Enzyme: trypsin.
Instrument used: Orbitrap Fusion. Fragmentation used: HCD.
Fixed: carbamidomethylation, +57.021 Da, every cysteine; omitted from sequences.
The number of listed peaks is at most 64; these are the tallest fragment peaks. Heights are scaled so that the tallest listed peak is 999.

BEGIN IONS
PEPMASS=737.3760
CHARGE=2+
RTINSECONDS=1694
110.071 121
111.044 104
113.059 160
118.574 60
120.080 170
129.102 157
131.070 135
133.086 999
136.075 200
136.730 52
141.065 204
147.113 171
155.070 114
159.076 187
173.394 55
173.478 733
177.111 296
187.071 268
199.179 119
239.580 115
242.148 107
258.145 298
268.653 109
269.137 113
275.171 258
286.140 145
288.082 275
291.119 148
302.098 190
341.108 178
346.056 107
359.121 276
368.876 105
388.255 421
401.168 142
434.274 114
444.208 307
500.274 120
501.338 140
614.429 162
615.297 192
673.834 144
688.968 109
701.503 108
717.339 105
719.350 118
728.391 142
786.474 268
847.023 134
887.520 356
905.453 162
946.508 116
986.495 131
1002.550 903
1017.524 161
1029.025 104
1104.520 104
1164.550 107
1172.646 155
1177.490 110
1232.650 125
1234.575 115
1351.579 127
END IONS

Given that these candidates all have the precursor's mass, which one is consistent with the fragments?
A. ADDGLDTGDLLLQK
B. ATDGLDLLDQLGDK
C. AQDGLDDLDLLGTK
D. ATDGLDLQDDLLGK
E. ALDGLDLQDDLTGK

Candidate A. b and y ion matches: 12 for A, 1 for B, 1 for C, 1 for D and 1 for E.

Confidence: near certain
Annotated peaks: 129.102 is y1-H2O, 147.113 is y1, 159.076 is a2, 187.071 is b2, 258.145 is y2-NH3, 275.171 is y2, 286.140 is DGL internal, 288.082 is DDG internal, 302.098 is b3, 341.108 is b4-H2O, 359.121 is b4, 388.255 is y3, 401.168 is DDGL internal, 501.338 is y4, 614.429 is y5, 786.474 is y7, 887.520 is y8, 1002.550 is y9, 1172.646 is y11